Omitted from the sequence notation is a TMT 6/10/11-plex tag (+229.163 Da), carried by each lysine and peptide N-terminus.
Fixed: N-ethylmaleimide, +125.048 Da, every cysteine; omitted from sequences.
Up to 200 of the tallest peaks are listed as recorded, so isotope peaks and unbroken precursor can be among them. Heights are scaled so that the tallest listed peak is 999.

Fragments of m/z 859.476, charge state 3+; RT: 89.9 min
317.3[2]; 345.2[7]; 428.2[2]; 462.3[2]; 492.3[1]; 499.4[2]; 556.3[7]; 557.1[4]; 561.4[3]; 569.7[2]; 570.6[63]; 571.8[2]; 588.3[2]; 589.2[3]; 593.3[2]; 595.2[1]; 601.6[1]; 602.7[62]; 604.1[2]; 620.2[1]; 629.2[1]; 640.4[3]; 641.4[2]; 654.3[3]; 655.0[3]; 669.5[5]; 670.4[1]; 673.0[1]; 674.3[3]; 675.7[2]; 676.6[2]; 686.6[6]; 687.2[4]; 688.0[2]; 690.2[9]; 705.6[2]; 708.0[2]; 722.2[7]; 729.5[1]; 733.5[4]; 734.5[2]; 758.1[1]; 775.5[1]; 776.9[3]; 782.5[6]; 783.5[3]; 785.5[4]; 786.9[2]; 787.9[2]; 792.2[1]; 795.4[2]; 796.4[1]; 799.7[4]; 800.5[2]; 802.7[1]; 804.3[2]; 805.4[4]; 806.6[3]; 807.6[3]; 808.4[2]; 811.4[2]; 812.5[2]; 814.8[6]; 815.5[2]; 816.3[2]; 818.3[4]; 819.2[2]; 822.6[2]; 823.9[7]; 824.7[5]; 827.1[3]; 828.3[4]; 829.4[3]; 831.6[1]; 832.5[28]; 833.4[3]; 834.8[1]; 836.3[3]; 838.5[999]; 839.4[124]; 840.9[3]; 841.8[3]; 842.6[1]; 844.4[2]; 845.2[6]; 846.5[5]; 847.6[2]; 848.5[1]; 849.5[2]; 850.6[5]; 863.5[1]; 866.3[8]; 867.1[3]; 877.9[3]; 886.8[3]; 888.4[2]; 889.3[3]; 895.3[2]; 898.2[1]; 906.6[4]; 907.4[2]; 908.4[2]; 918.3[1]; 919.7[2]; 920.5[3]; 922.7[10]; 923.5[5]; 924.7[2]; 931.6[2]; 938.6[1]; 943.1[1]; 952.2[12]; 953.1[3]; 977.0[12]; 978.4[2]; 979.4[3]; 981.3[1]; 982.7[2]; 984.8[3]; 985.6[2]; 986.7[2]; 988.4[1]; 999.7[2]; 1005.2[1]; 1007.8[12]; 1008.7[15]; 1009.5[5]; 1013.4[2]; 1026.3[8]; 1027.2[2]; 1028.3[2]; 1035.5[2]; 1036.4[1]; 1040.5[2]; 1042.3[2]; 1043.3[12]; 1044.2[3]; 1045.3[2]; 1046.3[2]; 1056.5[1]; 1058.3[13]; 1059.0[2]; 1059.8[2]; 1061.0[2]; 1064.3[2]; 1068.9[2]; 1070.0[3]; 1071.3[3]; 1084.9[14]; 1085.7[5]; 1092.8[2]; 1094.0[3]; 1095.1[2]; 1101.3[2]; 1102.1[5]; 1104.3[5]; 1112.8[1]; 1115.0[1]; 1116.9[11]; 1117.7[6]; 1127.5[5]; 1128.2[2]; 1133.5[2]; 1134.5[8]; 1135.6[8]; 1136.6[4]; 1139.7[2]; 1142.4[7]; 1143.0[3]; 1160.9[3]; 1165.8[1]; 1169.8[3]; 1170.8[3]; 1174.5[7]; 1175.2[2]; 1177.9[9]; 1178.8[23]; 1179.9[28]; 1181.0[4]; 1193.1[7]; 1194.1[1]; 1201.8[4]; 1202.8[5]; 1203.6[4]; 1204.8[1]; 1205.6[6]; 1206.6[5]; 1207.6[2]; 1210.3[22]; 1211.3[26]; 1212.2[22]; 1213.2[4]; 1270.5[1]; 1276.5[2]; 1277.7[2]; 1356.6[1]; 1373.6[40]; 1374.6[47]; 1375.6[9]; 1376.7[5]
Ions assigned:
y12 1373.6
b7 2+ 602.7
Possible sequences: {"DM[Oxidation]AGLLKPAACTMLVSSLR": "90%"}
Mods: oxidation on M2
Explained intensity: 5%
Neutral mass: 2575.406 Da

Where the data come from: This one is from Mus musculus. The proteins had been digested by trypsin. Instrument: LTQ Orbitrap Velos; fragmentation: CID. Fragment masses are of low resolution, good to about 0.5 m/z.